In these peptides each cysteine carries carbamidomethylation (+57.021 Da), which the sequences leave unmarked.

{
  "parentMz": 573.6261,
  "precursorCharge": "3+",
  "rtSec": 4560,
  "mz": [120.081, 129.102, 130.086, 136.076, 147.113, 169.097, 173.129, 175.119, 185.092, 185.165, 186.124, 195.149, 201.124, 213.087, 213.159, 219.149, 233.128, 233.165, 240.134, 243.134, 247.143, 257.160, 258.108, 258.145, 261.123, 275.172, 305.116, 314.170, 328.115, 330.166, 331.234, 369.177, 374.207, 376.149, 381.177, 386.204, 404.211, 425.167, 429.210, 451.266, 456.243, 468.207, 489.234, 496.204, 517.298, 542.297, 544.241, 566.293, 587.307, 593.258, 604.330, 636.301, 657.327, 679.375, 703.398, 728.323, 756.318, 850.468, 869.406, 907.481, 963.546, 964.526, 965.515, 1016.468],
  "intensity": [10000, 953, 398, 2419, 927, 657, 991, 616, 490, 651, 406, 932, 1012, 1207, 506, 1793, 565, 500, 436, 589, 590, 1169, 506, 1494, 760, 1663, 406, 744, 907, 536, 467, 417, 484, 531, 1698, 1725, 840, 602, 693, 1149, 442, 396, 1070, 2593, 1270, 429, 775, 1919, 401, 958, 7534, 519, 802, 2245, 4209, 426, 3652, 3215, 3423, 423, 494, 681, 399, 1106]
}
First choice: DPDPAPYLFVSLEQK
Chance of being right: 98%
Also possible: nothing close
Calculated mass: 1717.8563 Da
Share of listed intensity explained: 79%
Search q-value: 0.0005
From protein: Myosin heavy chain, muscle (PSYICH_LOCUS1747, A0A9P0CBR1)
Protein positions: 11-25
Protein's organism: Psylliodes chrysocephalus
Explained peaks: 120.081 immonium F, 129.102 y1-H2O+, 130.086 y1-NH3+, 136.076 immonium Y, 147.113 y1+, 169.097 internal-PA, 173.129 internal-SL-CO, 185.092 a2+, 201.124 internal-SL, 213.087 b2+, 219.149 internal-FV-CO, 233.128 internal-PY-CO, 243.134 internal-LE, 247.143 internal-FV, 257.160 y2-H2O+, 258.108 internal-EQ, 258.145 y2-NH3+, 261.123 internal-PY, 275.172 y2+, 328.115 b3+, 330.166 internal-SLE, 374.207 internal-PYL, 381.177 internal-PDPA, 386.204 y3-H2O+, 404.211 y3+, 425.167 b4+, 468.207 a5+, 496.204 b5+, 517.298 y4+, 542.297 internal-PAPYL, 587.307 y5-NH3+, 593.258 b6+, 604.330 y5+, 703.398 y6+, 728.323 a7+, 756.318 b7+, 850.468 y7+, 869.406 b8+, 963.546 y8+, 1016.468 b9+

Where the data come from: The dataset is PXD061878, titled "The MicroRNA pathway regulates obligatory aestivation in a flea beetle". The origin of the sample is Psylliodes chrysocephalus. Conditions of this sample: material: whole body, adult females (pool of 4). Digestion of the proteins employed trypsin. Fragment spectra were generated by HCD and measured on Q Exactive.